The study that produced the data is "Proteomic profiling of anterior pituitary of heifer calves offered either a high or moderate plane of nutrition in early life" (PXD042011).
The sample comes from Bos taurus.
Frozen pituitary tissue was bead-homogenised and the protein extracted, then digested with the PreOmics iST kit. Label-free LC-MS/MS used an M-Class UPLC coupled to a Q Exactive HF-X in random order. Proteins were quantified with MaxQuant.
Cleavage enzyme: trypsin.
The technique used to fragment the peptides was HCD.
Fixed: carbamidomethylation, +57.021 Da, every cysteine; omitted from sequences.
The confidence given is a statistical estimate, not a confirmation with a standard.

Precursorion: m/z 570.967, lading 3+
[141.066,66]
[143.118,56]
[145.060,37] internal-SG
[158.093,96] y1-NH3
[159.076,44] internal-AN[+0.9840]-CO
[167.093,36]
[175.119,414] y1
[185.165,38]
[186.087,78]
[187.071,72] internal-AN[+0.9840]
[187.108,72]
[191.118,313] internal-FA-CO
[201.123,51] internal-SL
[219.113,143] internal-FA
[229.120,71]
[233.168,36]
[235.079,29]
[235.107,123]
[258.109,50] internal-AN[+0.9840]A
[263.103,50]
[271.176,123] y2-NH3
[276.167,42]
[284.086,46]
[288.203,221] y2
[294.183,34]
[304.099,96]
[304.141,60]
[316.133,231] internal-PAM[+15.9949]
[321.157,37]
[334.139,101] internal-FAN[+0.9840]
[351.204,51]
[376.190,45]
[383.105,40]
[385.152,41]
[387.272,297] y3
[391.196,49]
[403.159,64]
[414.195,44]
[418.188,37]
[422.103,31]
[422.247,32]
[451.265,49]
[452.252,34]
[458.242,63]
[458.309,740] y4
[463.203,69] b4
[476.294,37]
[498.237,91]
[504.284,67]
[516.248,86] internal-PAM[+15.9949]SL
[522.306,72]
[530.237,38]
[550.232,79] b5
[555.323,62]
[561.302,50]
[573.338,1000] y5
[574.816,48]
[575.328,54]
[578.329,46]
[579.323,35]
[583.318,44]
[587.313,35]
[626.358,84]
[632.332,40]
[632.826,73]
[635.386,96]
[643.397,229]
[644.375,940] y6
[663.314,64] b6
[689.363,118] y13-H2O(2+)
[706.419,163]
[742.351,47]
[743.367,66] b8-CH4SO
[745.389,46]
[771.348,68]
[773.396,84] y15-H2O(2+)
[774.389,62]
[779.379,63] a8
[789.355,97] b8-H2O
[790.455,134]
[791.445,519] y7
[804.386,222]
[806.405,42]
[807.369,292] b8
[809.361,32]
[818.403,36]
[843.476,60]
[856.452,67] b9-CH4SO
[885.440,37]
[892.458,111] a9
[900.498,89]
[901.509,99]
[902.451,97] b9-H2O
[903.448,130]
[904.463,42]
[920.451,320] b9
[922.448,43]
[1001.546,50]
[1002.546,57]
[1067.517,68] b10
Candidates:
1. FPAM[+15.9949]SLSGLFAN[+0.9840]AVLR (0.65)
2. FP[+15.9949]AMSLSGLFAN[+0.9840]AVLR (0.30)
Positional isomers that this scan does not fully resolve.
Precursor neutral mass: 1709.879 Da